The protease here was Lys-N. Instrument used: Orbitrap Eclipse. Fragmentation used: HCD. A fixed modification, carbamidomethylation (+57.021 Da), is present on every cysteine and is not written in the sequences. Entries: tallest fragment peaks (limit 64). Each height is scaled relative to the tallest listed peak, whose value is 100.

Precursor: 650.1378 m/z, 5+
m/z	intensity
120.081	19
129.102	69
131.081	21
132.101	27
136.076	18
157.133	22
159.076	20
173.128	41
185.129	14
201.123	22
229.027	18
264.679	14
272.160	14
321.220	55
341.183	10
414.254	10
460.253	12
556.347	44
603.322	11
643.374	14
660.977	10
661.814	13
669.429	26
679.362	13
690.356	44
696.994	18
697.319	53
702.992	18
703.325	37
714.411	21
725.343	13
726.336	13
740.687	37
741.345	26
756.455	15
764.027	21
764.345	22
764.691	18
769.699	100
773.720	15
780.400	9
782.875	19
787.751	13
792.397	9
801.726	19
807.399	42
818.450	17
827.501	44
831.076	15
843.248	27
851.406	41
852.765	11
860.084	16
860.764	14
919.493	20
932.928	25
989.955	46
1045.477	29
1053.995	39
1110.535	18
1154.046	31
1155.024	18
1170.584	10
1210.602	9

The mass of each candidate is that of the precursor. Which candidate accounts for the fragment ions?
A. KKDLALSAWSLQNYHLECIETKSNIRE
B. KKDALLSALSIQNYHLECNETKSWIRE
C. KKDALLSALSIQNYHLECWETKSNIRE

The peptide is KKDALLSALSIQNYHLECNETKSWIRE (B). Matched b and y ion counts: 10 for A, 27 for B and 22 for C.

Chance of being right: 0.99
Ions assigned:
129.102  b(2)++
131.081  int SA-CO
136.076  imm. Y
157.133  int AL-CO
159.076  int SA
173.128  int LS-CO
185.129  int AL
201.123  int LS
272.160  int LSA
414.254  b(8)++
460.253  y(7)++
556.347  b(5)+
603.322  y(4)+
661.814  y(10)++
669.429  b(6)+
690.356  y(5)+
702.992  y(16)+++
703.325  y(16)+++ isotope
726.336  y(11)++
740.687  y(17)+++
756.455  b(7)+
769.699  y(18)+++
782.875  y(12)++
807.399  y(19)+++
818.450  y(6)+
827.501  b(8)+
831.076  y(20)+++
851.406  y(13)++
860.084  y(21)+++
919.493  y(7)+
932.928  y(14)++
989.955  y(15)++
1045.477  y(16)-NH3++
1053.995  y(16)++
1110.535  y(17)++
1154.046  y(18)++
1210.602  y(19)++